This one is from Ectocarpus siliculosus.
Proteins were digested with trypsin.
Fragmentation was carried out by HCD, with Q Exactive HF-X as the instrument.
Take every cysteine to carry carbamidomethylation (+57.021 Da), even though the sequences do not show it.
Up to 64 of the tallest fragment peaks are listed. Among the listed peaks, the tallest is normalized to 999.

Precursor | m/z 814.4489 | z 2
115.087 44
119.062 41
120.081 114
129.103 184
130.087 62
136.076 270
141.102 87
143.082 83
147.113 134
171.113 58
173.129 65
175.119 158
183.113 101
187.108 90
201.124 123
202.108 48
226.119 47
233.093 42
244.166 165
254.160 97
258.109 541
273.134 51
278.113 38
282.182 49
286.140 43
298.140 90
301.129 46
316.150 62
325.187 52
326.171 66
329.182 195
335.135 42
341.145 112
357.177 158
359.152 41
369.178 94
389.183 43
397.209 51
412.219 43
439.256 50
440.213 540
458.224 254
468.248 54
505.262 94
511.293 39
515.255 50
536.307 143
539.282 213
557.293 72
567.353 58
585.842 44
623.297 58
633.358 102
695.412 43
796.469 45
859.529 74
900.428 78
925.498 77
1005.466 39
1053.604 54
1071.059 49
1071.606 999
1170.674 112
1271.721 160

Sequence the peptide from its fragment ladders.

Precursor m/z 814.4489, charge 2+, neutral mass 1626.883 Da.

y series (read from the C-terminus; start 19.018, water plus a proton):
y1 147.113: +128.095 = K
y(n) 505.262: +358.149 = residues not identified by this step
y(n) 633.358: +128.096 = K
y(n) 859.529: +226.171 = a gap consistent with L/I + L/I
y(n) 1071.606: +212.077 = a gap that may be D + P (this step gives no order)
y(n) 1170.674: +99.068 = V
y(n) 1271.721: +101.047 = T
Going from the last y ion to the whole peptide (MH+): 356.17 = residues not identified by this step

Reading from the N-terminal end, the b series starts at a proton (1.007):
b2 143.082: +142.075 = a gap consistent with A + A
b3 258.109: +115.027 = D
b4 357.177: +99.068 = V
b5 458.224: +101.047 = T
b6 557.293: +99.069 = V

Putting the steps together: (142.075 Da)DVTV(212.077 Da)(226.171 Da)K(358.149 Da)K. This is not a full sequence.

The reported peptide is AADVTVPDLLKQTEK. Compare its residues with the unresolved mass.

The gap of 142.075 is AA, calculated 142.074.
The gap of 212.077 is PD, calculated 212.080.
The gap of 226.171 is LL, calculated 226.168.
The gap of 358.149 is QTE, calculated 358.149.
Total: 1626.883 Da calculated, 1626.883 Da from the precursor.

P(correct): 0.99
Peak assignments: a2 (115.087); y1-H2O (129.103); y1-NH3 (130.087); b2 (143.082); y1 (147.113); VT-CO internal (173.129); VT-H2O internal (183.113); VT internal (201.124); b3 (258.109); ADV internal (286.140); DVT-H2O internal (298.140); DVT internal (316.150); PDL internal (326.171); a4 (329.182); b4 (357.177); PDLL internal (439.256); b5-H2O (440.213); b5 (458.224); y4 (505.262); y9²⁺ (536.307); b6-H2O (539.282); b6 (557.293); PDLLK internal (567.353); y10²⁺ (585.842); y5 (633.358); PDLLKQ internal (695.412); y7 (859.529); y9-H2O (1053.604); y9 (1071.606); y10 (1170.674); y11 (1271.721)